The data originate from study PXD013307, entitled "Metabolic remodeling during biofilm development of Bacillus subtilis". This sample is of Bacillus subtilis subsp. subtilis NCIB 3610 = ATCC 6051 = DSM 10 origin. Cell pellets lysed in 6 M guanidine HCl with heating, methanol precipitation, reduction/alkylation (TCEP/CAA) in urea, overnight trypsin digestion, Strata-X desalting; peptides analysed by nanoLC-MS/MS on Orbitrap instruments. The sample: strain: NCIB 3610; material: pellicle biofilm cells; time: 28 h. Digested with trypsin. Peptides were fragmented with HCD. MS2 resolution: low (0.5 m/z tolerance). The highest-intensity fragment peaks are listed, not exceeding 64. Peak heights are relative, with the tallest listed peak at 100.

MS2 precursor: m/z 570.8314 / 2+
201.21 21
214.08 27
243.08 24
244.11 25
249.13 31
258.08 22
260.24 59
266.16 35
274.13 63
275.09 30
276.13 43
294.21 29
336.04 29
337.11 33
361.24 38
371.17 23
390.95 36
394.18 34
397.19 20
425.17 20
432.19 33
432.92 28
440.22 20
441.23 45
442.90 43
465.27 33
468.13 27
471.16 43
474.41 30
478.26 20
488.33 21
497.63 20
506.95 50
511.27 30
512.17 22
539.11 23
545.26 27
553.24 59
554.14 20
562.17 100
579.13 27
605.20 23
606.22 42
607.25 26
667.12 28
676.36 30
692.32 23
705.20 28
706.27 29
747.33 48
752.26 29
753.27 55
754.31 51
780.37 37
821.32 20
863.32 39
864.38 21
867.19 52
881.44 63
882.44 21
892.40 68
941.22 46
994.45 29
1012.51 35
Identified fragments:
mz,ion
260.24,y2
361.24,y3
394.18,b4
441.23,b9++
442.90,y8++
465.27,b5
471.16,y9++
474.41,y4
506.95,y10++
545.26,y5
562.17,precursor-H2O++
676.36,y6
747.33,y7
780.37,b8
881.44,b9
882.44,b9 isotope
994.45,b10
1012.51,y10
Best match: KAGHAMALTIK (99%)
Modifications: none
Formula: C50H89N15O13S
Explained intensity: 35%
Backbone bonds with an ion: 10 of 10
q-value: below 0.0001
Organism: Bacillus subtilis
Precursor neutral mass: 1139.648 Da
Residues the ladder does not order: none